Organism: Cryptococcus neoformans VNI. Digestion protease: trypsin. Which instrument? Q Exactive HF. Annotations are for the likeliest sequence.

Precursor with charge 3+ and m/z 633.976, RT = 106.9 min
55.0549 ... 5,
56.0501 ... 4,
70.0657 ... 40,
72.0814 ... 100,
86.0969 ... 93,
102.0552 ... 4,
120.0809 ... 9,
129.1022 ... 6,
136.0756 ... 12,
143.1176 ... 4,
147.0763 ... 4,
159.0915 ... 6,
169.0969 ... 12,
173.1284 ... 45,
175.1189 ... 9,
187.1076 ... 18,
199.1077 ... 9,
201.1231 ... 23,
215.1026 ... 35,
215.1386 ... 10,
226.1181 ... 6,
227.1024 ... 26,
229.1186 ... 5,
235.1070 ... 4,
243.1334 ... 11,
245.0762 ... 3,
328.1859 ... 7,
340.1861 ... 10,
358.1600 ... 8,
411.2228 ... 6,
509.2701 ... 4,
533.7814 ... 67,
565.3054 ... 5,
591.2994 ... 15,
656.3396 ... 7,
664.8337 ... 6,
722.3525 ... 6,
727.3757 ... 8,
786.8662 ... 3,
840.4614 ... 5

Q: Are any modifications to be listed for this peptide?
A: No modifications to list.

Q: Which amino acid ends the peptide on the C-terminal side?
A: It is arginine (R).

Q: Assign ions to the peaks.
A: 175.12 y1; 565.31 y4; 591.30 y9^2+; 664.83 y10^2+; 722.35 y11^2+; 786.87 y12^2+; 215.10 b2; 328.19 b3; 187.11 a2; 201.12 int(DL-CO); 215.14 int(LE-CO); 226.12 int(PQ); 229.12 int(DL); 243.13 int(LE); 245.08 int(ED); 358.16 int(DLE); 70.07 imm(P); 72.08 imm(V); 86.10 imm(L/I); 102.06 imm(E); 120.08 imm(F); 136.08 imm(Y)

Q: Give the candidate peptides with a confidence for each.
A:
1. VDLEDFPQLYDKFDR (confidence 99%)